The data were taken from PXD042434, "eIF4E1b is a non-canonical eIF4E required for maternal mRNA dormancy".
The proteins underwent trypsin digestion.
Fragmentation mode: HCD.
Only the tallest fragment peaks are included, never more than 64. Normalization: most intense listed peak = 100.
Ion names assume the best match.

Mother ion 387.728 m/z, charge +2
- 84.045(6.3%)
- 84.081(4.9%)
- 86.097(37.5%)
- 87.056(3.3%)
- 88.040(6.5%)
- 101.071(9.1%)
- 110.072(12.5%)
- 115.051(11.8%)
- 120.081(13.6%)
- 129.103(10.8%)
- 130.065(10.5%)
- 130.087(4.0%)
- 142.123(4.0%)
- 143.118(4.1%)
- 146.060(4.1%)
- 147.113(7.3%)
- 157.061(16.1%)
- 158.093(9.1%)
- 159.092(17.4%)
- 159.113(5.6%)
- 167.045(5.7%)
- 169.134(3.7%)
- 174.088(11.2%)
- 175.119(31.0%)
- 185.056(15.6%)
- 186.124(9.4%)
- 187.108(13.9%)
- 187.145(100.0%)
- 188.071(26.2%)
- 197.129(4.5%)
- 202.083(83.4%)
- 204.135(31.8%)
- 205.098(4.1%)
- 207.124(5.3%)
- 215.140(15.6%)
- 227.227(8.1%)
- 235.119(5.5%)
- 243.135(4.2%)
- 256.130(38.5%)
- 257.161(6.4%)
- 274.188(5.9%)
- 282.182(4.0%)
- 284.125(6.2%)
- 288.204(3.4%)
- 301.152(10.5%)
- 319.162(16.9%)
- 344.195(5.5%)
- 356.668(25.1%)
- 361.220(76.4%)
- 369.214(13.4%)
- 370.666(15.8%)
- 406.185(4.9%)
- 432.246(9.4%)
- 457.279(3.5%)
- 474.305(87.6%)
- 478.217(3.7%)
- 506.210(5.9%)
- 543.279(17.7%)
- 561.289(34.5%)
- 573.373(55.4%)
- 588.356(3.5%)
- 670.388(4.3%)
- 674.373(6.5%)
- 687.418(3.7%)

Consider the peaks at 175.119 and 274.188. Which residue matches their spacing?
It works out to 99.069, which fits valine (V) (residue mass 99.068).

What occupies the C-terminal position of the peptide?
Arginine, written R.

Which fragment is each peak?
86.10 → imm(L/I)
87.06 → imm(N)
158.09 → y1-NH3
159.11 → internal SV-CO
174.09 → a2
175.12 → y1
185.06 → b2-NH3
187.11 → internal SV
202.08 → b2
257.16 → y2-NH3
274.19 → y2
284.13 → b3-NH3
301.15 → b3
344.20 → y3-NH3
361.22 → y3
457.28 → y4-NH3
474.31 → y4
573.37 → y5
670.39 → y6-NH3
687.42 → y6

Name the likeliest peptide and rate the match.
SNVLSVR (99%)

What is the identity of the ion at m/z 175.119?
The annotation at m/z 175.119 is y1, which stands for the last residue (R), charge 1+.

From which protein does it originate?
tRNA (uracil(54)-C(5))-methyltransferase (trmt2a, Q7ZVY1), residues 137 to 143.

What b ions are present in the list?
b2 and b3.

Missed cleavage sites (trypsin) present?
Missed sites: 0.